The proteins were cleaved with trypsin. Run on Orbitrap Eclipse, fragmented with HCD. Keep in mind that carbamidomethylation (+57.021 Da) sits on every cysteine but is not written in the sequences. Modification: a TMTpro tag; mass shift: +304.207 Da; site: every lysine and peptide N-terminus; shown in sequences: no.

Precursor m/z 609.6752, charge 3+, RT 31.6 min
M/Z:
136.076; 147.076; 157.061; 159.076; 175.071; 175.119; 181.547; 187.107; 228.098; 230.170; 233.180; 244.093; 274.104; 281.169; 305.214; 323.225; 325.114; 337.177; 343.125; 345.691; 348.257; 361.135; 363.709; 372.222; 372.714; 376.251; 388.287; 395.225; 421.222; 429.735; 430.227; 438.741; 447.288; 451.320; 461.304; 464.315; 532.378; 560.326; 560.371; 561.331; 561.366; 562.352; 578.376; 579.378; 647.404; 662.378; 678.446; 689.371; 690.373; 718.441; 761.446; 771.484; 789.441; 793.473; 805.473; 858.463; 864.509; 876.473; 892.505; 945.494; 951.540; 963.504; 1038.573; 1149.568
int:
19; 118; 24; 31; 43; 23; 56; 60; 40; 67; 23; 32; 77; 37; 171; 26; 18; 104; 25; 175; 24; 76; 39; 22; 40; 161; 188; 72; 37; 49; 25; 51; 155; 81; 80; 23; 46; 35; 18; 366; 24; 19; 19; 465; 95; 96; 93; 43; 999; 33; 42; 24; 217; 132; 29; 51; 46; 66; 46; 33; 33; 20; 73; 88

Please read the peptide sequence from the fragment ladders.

The neutral mass calculated from the precursor m/z 609.6752 and charge 3+ is 1826.004 Da.

Reading from the C-terminal end, the y series starts at water plus a proton (19.018):
y1 147.076: +128.058 = Q
y2 579.378: +432.302 = K(+304.21)
y3 678.446: +99.068 = V
y4 793.473: +115.027 = D
y5 864.509: +71.036 = A
y6 951.540: +87.031 = S
y7 1038.573: +87.033 = S
Delta (MH+ - last y): 788.44 = an unassigned stretch

b series | from N-terminus | start H+ (1.007):
b1 376.251: +375.244 = A with the terminal +304.21
b2 447.288: +71.037 = A
b3 561.331: +114.043 = N
b4 690.373: +129.042 = E
b5 789.441: +99.068 = V
b6 876.473: +87.032 = S
b7 963.504: +87.031 = S
b 1149.568: +186.064 = a gap consistent with W, or A + D, or E + G
What remains between the final b ion and the whole peptide (MH+, less water)? 659.43 = an unassigned stretch

Peptide matched to the spectrum: AANEVSSADVKQ, computed mass 1826.003 Da.

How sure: almost certain
Peak identities:
147.076: y1
157.061: internal-SS-H2O
159.076: internal-SA
175.071: internal-SS
187.107: internal-VS
244.093: internal-NE
274.104: internal-SAD
305.214: tag ion
348.257: a1
361.135: internal-SSAD
376.251: b1
447.288: b2
532.378: internal-VK
561.331: b3
561.366: y2-H2O
562.352: y2-NH3
579.378: y2
647.404: internal-DVK
662.378: a4
678.446: y3
690.373: b4
718.441: internal-ADVK
761.446: a5
789.441: b5
793.473: y4
858.463: b6-H2O
864.509: y5
876.473: b6
945.494: b7-H2O
951.540: y6
963.504: b7
1038.573: y7
1149.568: b9